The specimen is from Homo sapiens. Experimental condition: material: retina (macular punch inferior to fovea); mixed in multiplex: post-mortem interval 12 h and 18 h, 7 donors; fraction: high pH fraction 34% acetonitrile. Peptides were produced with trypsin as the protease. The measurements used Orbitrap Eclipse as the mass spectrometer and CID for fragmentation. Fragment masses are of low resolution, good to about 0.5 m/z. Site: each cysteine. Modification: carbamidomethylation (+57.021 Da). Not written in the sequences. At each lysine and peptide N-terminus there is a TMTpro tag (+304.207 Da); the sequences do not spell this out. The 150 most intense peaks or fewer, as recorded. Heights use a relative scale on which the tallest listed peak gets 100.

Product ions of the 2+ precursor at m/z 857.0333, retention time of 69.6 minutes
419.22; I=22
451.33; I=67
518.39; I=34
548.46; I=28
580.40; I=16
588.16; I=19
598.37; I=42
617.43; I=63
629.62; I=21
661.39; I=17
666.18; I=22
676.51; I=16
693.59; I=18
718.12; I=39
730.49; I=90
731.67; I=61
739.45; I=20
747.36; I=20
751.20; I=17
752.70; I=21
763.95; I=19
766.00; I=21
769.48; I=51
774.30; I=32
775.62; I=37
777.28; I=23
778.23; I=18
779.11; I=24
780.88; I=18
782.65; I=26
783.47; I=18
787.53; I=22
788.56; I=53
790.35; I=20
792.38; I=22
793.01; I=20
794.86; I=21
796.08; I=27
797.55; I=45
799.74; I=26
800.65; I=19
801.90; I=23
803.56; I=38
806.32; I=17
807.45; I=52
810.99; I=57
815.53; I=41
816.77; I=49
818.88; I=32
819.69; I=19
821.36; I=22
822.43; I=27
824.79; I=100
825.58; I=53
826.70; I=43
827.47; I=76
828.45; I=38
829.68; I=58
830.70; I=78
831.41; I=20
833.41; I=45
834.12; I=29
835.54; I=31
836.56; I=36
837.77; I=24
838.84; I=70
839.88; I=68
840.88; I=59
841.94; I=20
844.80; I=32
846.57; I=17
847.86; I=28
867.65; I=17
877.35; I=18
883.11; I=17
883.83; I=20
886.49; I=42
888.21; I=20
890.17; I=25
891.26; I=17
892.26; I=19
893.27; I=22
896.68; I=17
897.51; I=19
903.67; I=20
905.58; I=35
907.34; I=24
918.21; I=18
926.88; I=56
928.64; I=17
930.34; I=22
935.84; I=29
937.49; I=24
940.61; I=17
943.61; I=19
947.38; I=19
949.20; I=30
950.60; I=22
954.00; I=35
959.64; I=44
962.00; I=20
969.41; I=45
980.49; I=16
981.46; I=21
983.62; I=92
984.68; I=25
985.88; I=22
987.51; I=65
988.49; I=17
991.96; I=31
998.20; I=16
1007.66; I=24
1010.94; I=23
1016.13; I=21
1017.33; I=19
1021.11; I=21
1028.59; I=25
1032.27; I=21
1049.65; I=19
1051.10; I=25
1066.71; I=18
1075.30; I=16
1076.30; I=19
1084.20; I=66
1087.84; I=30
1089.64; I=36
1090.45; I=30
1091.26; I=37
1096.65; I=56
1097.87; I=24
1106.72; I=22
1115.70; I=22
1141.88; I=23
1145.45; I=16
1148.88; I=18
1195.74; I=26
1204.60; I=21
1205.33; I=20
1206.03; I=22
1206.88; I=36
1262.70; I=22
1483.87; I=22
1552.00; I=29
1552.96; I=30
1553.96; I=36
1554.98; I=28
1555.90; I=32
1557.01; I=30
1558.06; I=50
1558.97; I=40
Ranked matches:
* NVVLGVTQFK: confident
Modified residues: only the fixed ones
Molecular formula: C67[13C]14H135N15[15N]4O20
Monoisotopic mass: 1712.0482 Da
Matched intensity: 17%
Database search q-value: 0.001
Protein: C-myc promoter-binding protein (DENND4A, Q7Z401)
Protein positions: 876-885
Neutral mass: 1712.052 Da
Fragment ions:
419.22	b1
451.33	y1
518.39	b2
580.40	y2-H2O
598.37	y2
617.43	b3
730.49	b4
769.48	b5-H2O
787.53	b5
827.47	y4
828.45	y4 iso1
886.49	b6
983.62	y6
984.68	y6 iso1
1096.65	y7
1115.70	b8
1195.74	y8
1262.70	b9